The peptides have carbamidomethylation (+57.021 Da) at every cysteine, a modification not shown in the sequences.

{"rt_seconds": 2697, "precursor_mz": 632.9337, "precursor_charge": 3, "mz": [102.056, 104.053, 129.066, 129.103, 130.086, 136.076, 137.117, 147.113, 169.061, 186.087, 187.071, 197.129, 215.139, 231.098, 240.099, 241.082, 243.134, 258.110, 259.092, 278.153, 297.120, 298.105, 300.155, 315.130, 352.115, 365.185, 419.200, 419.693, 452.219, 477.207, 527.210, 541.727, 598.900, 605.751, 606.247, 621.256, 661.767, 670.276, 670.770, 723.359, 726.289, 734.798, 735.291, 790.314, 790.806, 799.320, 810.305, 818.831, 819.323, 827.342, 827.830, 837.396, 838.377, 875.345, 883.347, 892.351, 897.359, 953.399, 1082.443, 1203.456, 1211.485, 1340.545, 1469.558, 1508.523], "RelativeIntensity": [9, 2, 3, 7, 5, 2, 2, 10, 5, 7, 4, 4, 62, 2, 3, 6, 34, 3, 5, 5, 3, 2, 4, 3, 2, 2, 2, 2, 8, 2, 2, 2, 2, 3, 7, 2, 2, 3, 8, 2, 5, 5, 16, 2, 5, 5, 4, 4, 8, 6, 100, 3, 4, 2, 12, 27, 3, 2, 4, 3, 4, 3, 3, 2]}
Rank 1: LEGQEEEEDN[Deamidated]RDSSMK, probability 0.99
Mods: deamidation on N10
Formula: C73H117N21O36S
Error: +5.4 ppm
Bonds covered: 13 of 15
Protein: Chromogranin-A (CHGA, P10645)
Position in protein: 358-373
Taxon: Homo sapiens
Precursor neutral mass: 1895.779 Da
Ion assignments: imm(E) = 102.056; imm(M) = 104.053; y1-H2O+ = 129.103; y1-NH3+ = 130.086; y1+ = 147.113; int. EG-H2O = 169.061; int. GQ = 186.087; int. EG = 187.071; a2+ = 215.139; int. EE-CO = 231.098; int. QE-H2O = 240.099; int. EE-H2O = 241.082; b2+ = 243.134; int. QE = 258.110; int. EE = 259.092; y2+ = 278.153; int. EGQ-H2O = 297.120; b3+ = 300.155; int. EGQ = 315.130; y3+ = 365.185; y7++ = 419.693; y4+ = 452.219; y8++ = 477.207; y9++ = 541.727; y10++ = 606.247; y11-H2O++ = 661.767; y11++ = 670.770; y12-H2O++ = 726.289; y12++ = 735.291; y13-H2O++ = 790.314; y13-NH3++ = 790.806; y13++ = 799.320; y14-H2O++ = 818.831; y14-NH3++ = 819.323; y14++ = 827.830; y7+ = 838.377; y15-H2O++ = 883.347; y15++ = 892.351; y8+ = 953.399; y9+ = 1082.443; y10+ = 1211.485; y11+ = 1340.545; y12+ = 1469.558

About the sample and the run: Source organism: Homo sapiens. Sample details: material: prostate tissue (FFPE radical prostatectomy); extract: whole cell protein extract, SAX fractionated; method: Super-SILAC spike-in reference, Q Exactive. The sample was digested using trypsin. These are HCD spectra.